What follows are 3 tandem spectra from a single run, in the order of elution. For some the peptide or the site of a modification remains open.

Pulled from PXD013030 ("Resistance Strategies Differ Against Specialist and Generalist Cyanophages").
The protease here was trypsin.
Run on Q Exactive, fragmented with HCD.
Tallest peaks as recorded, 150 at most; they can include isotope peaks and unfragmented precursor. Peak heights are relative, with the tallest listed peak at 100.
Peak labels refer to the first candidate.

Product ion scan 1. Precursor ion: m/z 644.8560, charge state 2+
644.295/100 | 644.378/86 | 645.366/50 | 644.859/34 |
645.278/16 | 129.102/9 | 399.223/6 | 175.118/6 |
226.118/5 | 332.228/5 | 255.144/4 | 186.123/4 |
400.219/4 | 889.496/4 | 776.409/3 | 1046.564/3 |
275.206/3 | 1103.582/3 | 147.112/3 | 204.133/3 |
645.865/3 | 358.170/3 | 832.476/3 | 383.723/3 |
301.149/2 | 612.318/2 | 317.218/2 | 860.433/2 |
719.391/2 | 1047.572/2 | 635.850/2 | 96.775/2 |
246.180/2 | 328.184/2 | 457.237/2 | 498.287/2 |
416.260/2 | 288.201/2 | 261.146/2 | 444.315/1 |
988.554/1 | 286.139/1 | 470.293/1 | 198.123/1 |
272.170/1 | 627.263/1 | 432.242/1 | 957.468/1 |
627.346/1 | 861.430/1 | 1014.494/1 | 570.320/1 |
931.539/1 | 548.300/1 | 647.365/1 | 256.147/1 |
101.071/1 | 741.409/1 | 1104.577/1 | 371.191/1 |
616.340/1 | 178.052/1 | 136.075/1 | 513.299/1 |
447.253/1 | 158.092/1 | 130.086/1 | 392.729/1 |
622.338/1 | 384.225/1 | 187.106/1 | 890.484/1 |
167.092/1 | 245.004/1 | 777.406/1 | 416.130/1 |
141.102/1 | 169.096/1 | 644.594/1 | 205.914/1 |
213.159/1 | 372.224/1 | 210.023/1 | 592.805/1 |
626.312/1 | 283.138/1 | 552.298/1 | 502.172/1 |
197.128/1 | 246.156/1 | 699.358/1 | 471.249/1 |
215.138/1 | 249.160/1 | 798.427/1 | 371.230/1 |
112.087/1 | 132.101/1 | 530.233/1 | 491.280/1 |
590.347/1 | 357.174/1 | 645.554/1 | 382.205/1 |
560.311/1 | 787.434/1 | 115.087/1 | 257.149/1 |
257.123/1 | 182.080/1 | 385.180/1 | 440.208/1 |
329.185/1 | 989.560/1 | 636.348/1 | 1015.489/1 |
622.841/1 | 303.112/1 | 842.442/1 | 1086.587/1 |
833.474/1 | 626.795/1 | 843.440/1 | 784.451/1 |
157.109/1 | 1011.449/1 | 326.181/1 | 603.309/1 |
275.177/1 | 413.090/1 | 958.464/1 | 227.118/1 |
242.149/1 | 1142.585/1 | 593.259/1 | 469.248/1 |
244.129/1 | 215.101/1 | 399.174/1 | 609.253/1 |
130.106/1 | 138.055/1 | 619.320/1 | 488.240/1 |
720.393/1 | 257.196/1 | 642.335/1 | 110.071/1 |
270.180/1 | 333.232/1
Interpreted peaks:
645.366 precursor++ 13C
644.859 precursor++
129.102 y1-H2O
332.228 y2
186.123 b2
400.219 b4
889.496 y7
776.409 y6
1103.582 y9
147.112 y1
645.865 precursor++ 13C2
301.149 b3
635.850 precursor-H2O++
328.184 int. DVI
988.554 y8
548.300 y4
647.365 y5
741.409 b7
1104.577 y9 13C
616.340 y10++
513.299 b5
447.253 y3
130.086 y1-NH3
777.406 y6 13C
169.096 b2-NH3
372.224 a4
283.138 b3-H2O
552.298 y9++
382.205 b4-H2O
329.185 int. DVI 13C
989.560 y8 13C
636.348 precursor-H2O++ 13C
1142.585 b10
130.106 y1-H2O 13C
642.335 b6
333.232 y2 13C
Candidates, best first:
#1 GKDVIEVTDK(+57.02)K (0.50)
#2 GKDVIEVTD(+57.02)KK (0.20)
The site of the modification is ambiguous.

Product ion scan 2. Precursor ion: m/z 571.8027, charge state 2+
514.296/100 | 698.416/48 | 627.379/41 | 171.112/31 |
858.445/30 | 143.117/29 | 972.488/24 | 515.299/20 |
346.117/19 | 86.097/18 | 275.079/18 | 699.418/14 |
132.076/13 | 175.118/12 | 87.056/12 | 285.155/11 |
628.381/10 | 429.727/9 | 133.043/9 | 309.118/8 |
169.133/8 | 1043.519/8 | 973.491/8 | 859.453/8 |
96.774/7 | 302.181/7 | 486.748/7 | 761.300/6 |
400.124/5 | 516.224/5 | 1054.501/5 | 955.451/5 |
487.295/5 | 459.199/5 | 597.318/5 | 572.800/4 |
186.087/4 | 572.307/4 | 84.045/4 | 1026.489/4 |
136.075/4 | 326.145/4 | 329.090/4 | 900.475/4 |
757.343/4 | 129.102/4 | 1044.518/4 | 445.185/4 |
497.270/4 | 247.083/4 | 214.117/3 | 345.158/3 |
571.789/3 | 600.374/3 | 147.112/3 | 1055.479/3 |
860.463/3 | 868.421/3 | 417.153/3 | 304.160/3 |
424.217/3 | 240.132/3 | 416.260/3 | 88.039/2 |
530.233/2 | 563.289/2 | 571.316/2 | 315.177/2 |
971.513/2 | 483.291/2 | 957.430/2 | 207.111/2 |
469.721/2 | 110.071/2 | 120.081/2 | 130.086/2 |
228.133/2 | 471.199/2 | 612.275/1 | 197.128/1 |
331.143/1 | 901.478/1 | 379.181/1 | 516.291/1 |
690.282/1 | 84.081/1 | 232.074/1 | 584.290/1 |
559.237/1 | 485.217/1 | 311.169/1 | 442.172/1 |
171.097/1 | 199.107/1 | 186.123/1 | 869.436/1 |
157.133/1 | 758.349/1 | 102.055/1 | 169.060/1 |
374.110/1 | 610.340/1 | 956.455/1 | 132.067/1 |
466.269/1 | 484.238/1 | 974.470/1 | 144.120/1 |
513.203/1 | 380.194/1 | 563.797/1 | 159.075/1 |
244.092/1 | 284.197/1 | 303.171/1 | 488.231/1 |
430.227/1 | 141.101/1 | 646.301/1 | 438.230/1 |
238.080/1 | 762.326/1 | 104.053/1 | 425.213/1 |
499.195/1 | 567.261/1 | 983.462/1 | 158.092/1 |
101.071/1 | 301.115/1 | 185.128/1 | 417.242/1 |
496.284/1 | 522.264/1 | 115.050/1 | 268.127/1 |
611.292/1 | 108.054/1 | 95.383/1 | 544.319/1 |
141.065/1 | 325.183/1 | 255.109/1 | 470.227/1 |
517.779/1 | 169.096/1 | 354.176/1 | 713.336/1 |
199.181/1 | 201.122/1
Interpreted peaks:
514.296 y4
698.416 y6
627.379 y5
171.112 b2
858.445 y7
143.117 a2
972.488 y8
515.299 y4 13C
346.117 int. ANC(+57.02)
86.097 L/I immonium
275.079 int. NC(+57.02)
699.418 y6 13C
175.118 y1
87.056 N immonium
285.155 b3
628.381 y5 13C
429.727 y7++
133.043 C(cam) immonium
1043.519 y9
973.491 y8 13C
859.453 y7 13C
486.748 y8++
516.224 b5
459.199 int. NC(+57.02)AL
186.087 int. AN
84.045 E-H2O immonium
1026.489 y9-NH3
1044.518 y9 13C
445.185 b4
497.270 y4-NH3
247.083 int. NC(+57.02)-CO
345.158 int. C(+57.02)AL
860.463 y7 13C2
417.153 int. ANC(+57.02)A
304.160 y2
563.289 precursor-NH3++
612.275 b6-NH3
232.074 int. C(+57.02)A
157.133 int. AL-CO
102.055 E immonium
144.120 a2 13C
430.227 y7++ 13C
499.195 b5-NH3
158.092 y1-NH3
185.128 int. AL
417.242 y3
496.284 y4-H2O
522.264 y9++
268.127 b3-NH3
611.292 b6-H2O
Candidates, best first:
#1 VANC(+57.02)ALPLER (0.99)

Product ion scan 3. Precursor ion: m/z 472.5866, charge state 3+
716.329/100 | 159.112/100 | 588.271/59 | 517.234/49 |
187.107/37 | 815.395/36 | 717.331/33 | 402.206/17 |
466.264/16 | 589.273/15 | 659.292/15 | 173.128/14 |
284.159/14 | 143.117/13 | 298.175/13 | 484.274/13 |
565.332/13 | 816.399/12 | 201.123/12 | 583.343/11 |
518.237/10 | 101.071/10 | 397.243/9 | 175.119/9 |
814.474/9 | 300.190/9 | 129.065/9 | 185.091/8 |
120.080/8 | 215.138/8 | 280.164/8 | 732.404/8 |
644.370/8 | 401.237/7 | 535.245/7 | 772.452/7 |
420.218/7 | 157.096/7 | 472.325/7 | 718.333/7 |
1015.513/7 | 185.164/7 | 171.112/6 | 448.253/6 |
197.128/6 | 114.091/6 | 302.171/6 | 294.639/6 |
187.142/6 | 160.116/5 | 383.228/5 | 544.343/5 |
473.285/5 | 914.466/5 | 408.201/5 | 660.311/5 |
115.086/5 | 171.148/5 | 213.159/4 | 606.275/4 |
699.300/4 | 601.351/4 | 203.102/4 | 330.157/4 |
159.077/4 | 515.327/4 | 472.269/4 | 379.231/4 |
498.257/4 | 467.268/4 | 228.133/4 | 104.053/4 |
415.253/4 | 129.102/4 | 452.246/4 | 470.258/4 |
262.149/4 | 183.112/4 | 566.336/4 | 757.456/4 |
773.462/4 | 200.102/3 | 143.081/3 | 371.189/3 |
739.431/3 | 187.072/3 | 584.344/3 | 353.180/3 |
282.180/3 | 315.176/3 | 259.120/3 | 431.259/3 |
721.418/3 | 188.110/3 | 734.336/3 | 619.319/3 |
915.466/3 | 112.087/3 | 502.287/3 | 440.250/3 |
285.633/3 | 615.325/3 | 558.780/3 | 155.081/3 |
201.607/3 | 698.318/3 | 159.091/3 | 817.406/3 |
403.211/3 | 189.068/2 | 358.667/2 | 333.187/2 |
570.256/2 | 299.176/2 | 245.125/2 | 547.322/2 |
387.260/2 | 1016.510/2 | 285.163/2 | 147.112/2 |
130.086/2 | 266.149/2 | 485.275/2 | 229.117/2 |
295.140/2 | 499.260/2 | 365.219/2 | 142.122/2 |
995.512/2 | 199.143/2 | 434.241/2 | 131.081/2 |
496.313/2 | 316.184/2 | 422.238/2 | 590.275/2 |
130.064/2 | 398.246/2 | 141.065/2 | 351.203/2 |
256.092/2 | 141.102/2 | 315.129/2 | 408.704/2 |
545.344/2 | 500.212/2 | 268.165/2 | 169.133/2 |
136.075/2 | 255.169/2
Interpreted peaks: none made
Candidates, best first: none found